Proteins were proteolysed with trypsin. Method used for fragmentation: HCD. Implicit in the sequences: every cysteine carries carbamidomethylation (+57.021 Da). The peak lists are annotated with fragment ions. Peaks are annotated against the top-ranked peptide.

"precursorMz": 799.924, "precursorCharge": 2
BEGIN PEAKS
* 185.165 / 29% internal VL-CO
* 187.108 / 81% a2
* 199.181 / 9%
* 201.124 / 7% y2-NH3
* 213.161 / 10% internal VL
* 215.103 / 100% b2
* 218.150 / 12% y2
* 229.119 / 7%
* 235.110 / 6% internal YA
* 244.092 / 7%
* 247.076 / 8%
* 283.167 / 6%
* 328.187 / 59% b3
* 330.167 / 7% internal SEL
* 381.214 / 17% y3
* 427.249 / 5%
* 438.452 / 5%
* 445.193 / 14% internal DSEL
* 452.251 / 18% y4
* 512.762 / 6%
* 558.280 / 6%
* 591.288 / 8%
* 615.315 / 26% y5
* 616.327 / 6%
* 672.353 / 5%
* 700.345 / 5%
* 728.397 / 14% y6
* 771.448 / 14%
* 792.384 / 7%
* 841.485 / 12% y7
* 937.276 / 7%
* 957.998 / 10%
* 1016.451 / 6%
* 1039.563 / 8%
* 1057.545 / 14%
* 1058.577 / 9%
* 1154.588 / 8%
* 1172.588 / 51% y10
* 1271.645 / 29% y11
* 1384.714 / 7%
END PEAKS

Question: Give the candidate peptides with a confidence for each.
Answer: DVLVDSELLYAYAK
Probability: 99%

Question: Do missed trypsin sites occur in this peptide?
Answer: Missed cleavages: none.